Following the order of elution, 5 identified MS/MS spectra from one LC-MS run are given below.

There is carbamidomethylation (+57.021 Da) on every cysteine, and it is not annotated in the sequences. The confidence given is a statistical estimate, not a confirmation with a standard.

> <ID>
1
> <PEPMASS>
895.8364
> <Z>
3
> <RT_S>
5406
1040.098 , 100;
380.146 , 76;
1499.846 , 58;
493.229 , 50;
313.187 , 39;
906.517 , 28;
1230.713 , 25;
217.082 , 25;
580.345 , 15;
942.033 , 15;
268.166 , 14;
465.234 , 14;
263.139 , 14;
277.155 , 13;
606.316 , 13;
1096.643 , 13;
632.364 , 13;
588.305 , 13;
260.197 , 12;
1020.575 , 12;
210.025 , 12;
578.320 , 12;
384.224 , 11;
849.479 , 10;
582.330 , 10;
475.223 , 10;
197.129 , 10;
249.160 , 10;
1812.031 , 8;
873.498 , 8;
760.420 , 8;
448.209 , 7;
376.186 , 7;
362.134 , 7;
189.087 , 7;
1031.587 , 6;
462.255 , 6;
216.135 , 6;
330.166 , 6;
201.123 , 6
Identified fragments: 189.087 = a2, 197.129 = int PV, 201.123 = int LS, 216.135 = int SK, 217.082 = b2, 249.160 = int YL-CO, 260.197 = y2, 268.166 = int PVA, 277.155 = int YL, 313.187 = int PSK, 362.134 = b3-H2O, 380.146 = b3, 384.224 = int APSK, 462.255 = y4, 465.234 = a4, 475.223 = b4-H2O, 493.229 = b4, 578.320 = a5, 580.345 = int PVAPSK, 582.330 = int PSKPTA, 588.305 = b5-H2O, 606.316 = b5, 632.364 = y6, 760.420 = y7, 849.479 = y16-NH3++, 873.498 = y8, 942.033 = y18++, 1020.575 = y9, 1031.587 = y20-NH3++, 1040.098 = y20++, 1096.643 = y21++, 1230.713 = y11, 1499.846 = y14, 1812.031 = y17
Best candidate: SEYLLPVAPSKPTAPIFLQGLSDLK at M+1
Match probability: 90%
Also possible: -
PTMs: none
Formula: C126H202N28O36
Share of listed intensity explained: 90%

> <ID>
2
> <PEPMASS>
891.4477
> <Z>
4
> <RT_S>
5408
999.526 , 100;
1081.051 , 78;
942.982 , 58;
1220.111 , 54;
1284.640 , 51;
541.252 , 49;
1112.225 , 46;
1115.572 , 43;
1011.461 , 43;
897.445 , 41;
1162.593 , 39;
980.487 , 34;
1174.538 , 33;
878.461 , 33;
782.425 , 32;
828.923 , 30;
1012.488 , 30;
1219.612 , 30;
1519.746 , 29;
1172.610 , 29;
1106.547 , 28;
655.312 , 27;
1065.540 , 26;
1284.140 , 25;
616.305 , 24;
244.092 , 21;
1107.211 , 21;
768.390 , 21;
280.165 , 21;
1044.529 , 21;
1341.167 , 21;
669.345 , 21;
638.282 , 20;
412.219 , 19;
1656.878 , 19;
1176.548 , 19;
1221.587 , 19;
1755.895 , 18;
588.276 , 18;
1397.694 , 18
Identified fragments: 244.092 = int NE, 412.219 = int PTVN, 541.252 = y4, 669.345 = y5, 768.390 = b7, 782.425 = y6, 828.923 = y13++, 878.461 = y14++, 897.445 = y7, 942.982 = y15++, 999.526 = y16++, 1044.529 = y8, 1081.051 = y17++, 1106.547 = b10-H2O, 1112.225 = y27+++, 1162.593 = y18++, 1172.610 = y9, 1219.612 = y19++, 1220.111 = y19++ 13C, 1221.587 = b11-NH3, 1284.140 = y20++, 1284.640 = y10-NH3, 1397.694 = y22++, 1755.895 = y14
Best candidate: NIPTVNENLENYYLEVNQLEKFDIKSFCK at M+1
Match probability: 85%
Also possible: -
PTMs: only the fixed ones
Formula: C160H245N39O51S
Share of listed intensity explained: 67%

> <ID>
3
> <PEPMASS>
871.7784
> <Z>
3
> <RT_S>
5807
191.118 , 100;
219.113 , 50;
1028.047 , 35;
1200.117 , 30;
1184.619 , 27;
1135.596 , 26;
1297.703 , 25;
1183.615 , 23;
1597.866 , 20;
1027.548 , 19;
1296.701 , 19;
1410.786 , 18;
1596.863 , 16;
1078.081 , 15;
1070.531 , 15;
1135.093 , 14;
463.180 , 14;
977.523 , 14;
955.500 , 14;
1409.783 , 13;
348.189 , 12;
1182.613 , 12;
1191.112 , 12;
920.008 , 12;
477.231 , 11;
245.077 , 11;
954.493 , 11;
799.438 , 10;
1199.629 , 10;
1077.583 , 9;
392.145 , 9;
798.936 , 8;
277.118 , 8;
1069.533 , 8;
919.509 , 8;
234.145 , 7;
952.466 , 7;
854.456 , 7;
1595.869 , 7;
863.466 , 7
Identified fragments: 191.118 = a2, 219.113 = b2, 234.145 = y2, 348.189 = y3, 477.231 = y4, 955.500 = y8, 1070.531 = y9, 1183.615 = y10, 1184.619 = y10 13C, 1296.701 = y11, 1297.703 = y11 13C, 1409.783 = y12, 1410.786 = y12 13C, 1595.869 = y13
Best candidate: AFENVTDLQWLILDHN(deam)LLENSK
Match probability: 90%
Also possible: -
PTMs: deamidation on N16
Formula: C118H181N29O38
Mass error: +0.4 ppm
Share of listed intensity explained: 49%

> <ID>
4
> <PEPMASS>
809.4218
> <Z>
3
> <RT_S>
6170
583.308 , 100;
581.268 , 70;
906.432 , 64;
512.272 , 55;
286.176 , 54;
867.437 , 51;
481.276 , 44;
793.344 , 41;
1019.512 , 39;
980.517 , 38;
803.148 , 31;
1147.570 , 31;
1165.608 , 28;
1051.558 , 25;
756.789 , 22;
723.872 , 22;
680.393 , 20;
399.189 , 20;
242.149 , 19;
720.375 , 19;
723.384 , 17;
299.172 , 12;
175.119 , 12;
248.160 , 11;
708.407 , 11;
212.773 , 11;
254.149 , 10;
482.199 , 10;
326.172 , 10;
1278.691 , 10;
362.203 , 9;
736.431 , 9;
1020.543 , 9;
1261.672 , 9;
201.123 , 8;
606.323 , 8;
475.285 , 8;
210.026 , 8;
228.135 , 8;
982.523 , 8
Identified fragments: 228.135 = int QV, 242.149 = int LQ, 248.160 = y2, 299.172 = int LNA, 326.172 = int PDI, 362.203 = y3, 475.285 = y4, 482.199 = b4, 581.268 = b5, 583.308 = y10++, 606.323 = y5, 680.393 = int PDILQL, 720.375 = y6, 793.344 = b7, 867.437 = y7, 906.432 = b8, 980.517 = y8, 1019.512 = b9, 1051.558 = y9, 1147.570 = b10, 1165.608 = y10, 1261.672 = y11-NH3, 1278.691 = y11
Best candidate: HSEQVPDILQLNAIFNMLNTK at M+1
Match probability: 90%
Also possible: -
PTMs: none
Formula: C107H173N29O33S
Share of listed intensity explained: 65%

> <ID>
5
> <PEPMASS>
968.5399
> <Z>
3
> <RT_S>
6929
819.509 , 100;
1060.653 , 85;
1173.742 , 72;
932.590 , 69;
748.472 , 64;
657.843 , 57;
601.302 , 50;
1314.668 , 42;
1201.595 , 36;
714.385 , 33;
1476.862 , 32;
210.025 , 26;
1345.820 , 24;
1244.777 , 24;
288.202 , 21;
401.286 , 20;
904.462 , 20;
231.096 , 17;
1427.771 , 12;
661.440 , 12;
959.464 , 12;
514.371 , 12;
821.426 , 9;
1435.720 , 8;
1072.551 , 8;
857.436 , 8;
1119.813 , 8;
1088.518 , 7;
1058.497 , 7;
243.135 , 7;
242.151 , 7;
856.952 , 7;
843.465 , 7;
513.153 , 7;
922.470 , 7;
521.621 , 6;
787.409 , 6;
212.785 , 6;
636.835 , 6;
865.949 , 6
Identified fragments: 231.096 = b2, 242.151 = int LQ, 243.135 = int LE, 288.202 = y2, 401.286 = y3, 514.371 = y4, 601.302 = b11++, 657.843 = b12++, 661.440 = y5, 714.385 = b13++, 748.472 = y6, 819.509 = y7, 821.426 = b15-H2O++, 857.436 = b16-NH3++, 865.949 = b16++, 932.590 = y8, 959.464 = b9, 1060.653 = y9, 1072.551 = b10, 1173.742 = y10, 1201.595 = b11, 1244.777 = y11, 1314.668 = b12, 1345.820 = y12, 1427.771 = b13, 1476.862 = y13
Best candidate: TEVESKDGILELIMTALQIASFILLR
Match probability: 99%
Also possible: -
PTMs: none
Formula: C131H223N31O40S
Mass error: -3.8 ppm
Share of listed intensity explained: 87%

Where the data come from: The analysed material came from Homo sapiens. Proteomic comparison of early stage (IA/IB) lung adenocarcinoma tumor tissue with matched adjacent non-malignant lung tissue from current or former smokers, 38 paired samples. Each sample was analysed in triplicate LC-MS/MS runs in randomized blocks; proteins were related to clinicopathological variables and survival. Experimental condition: material: lung tissue; clinical group: lung adenocarcinoma tumor; method: nanoLC-MS/MS, Q Exactive Plus, data-dependent, label-free. The protease here was trypsin. Frag. method: HCD.